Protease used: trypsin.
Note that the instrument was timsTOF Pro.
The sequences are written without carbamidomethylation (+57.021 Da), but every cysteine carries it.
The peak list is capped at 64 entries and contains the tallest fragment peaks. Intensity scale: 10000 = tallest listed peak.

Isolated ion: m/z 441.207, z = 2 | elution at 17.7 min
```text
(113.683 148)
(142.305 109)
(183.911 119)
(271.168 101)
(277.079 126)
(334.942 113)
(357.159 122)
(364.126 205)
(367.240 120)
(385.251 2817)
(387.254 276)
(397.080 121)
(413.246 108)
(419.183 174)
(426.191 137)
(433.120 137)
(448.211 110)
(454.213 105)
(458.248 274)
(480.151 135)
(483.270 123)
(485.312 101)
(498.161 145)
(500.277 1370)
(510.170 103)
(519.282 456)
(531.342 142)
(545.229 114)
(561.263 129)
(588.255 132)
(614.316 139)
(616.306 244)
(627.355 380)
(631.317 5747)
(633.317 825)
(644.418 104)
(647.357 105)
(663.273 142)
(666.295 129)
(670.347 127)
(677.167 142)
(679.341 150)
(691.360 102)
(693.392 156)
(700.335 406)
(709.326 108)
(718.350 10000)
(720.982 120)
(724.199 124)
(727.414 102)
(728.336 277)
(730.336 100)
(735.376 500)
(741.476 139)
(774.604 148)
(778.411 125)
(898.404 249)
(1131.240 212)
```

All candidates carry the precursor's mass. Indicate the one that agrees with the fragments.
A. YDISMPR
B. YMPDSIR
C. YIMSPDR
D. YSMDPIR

Selected: D, YSMDPIR. Count of matched b and y ions: 1 for A, 1 for B, 1 for C and 4 for D.

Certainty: 0.95
Peak annotations: b3-H2O = 364.126, y3 = 385.251, y4 = 500.277, y5 = 631.317, y6-H2O = 700.335, y6 = 718.350